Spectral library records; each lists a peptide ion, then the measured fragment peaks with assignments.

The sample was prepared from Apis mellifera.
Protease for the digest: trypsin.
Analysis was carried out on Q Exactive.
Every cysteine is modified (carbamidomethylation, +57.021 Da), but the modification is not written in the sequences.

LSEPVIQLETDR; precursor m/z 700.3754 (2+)
110.071:25
115.086:5
120.081:7
126.055:9
129.102:26
129.393:5
130.087:6
136.075:12
138.054:25
147.112:9
148.080:5
168.064:6
169.133:27
175.119:32 "y1"
175.939:5
183.113:10 "b2-H2O"
197.128:37
200.028:81
200.051:32
201.123:11 "b2"
204.087:24
215.137:11
242.150:9
258.144:10
274.188:10
284.161:7
288.203:9
312.154:9 "b3-H2O"
312.190:36
354.260:6
377.238:6
450.213:7
633.315:44 "y5"
743.353:10 "y6-H2O"
744.351:33 "y6-NH3"
761.374:37 "y6"
762.365:34
874.455:45 "y7"
899.409:36
973.519:12 "y8"
983.422:10
1012.503:15
1070.585:100 "y9"
1261.643:12
1262.658:16
1400.308:11
1421.739:13
Assignment confidence: 0.99

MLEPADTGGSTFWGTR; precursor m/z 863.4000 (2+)
110.071:7
112.482:3
120.081:5 "Imm-F"
129.103:3
130.086:4
136.076:5
141.102:6 "int. PA-CO"
158.786:3
159.112:5
169.097:6 "int. PA"
172.115:4
175.118:13 "y1"
200.138:4
200.752:4
200.790:36
217.137:52 "a2"
245.131:20 "b2"
284.124:14 "int. PAD"
300.154:15
333.185:15 "y3"
442.196:4
519.262:7 "y4"
854.409:7 "y7"
911.423:10 "y8"
968.454:63 "y9"
1069.491:53 "y10"
1182.470:6
1184.536:40 "y11"
1255.559:32 "y12"
1328.745:6
1352.627:100 "y13"
1354.607:8
Assignment confidence: 0.99

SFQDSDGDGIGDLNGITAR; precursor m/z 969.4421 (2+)
120.081:6 "Imm-F"
175.118:9 "y1"
176.105:4
196.219:4
207.113:23 "a2"
235.107:7 "b2"
244.092:9 "int. QD"
244.165:9
302.133:10
347.202:8 "y3"
413.185:10
493.929:7
517.302:7 "y5"
542.227:37
631.355:9 "y6"
655.303:9
709.721:10
744.435:25 "y7"
745.429:8
916.482:100 "y9"
1086.584:58 "y11"
1258.619:18 "y13"
1263.456:11
Assignment confidence: 0.99

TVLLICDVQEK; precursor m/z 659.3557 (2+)
110.072:29
120.081:23
129.102:54 "y1-H2O"
130.087:23 "y1-NH3"
133.043:6 "Imm-C(cam)"
136.076:19
143.118:15
147.113:29 "y1"
159.076:5
169.133:7
171.113:7
172.071:6
173.128:45 "a2"
175.119:26
183.113:29 "b2-H2O"
185.091:7
187.107:14
197.128:5
199.106:6
199.180:14
201.123:100 "b2"
211.108:6
215.139:7
227.102:5
227.175:14
229.118:22
240.132:7
244.165:14
247.074:5
260.197:17
314.205:7 "b3"
325.149:8
344.144:6
359.156:8
415.183:5
427.214:5
428.246:6
441.212:5
444.315:8
503.276:5 "y4"
515.352:7
618.307:7 "y5"
641.349:5
693.298:7
708.919:9
731.424:23
772.395:5
778.335:23 "y6"
802.459:19
804.362:8
806.375:8
847.422:6
873.444:5
891.430:32 "y7"
892.421:6
904.424:5
917.477:5
974.497:30
976.478:6
1004.507:20 "y8"
1088.529:9
1117.584:12 "y9"
1298.090:6
1313.728:28
Assignment confidence: 0.99